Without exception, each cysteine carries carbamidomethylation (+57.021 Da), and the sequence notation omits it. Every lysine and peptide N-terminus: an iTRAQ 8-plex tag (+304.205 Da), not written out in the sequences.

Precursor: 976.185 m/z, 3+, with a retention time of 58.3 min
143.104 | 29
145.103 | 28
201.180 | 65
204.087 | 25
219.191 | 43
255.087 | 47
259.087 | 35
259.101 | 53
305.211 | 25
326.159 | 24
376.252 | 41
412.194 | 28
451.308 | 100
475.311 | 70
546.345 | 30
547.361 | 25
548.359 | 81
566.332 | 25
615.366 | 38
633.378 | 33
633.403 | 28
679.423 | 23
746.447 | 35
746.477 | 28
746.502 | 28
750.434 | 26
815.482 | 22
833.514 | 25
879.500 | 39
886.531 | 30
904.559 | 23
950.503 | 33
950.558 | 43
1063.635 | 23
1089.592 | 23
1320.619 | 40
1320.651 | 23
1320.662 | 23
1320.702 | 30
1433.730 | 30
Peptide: AVASISAGN[Deamidated]DELIGQMIAEAIDK isolated at M+1 (prob. 0.90)
Explained intensity: 37%; Bonds covered: 12 of 22; Order taken from the database: A7-E11, I13-M16, E19-A20, I21-K23
Fragment assignments: 305.211 is cleaved tag | 376.252 is b1 | 475.311 is b2 | 546.345 is b3 | 615.366 is b4-H2O | 633.378 is b4 | 679.423 is y3 | 746.477 is b5 | 815.482 is b6-H2O | 833.514 is b6 | 879.500 is y5 | 886.531 is b7-H2O | 950.558 is y6 | 1063.635 is y7 | 1320.662 is b11 | 1433.730 is b12

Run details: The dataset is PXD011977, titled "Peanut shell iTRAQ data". Sample organism: Arachis hypogaea. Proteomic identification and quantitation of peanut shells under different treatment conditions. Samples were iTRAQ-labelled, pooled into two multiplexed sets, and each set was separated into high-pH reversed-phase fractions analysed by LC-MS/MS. Conditions of this sample: run type: fraction series; material: shell; extract: high-pH reversed-phase peptide fraction; itraq channels: mixed treatment conditions. The digest was prepared with trypsin. The mass spectrometer was TripleTOF 5600.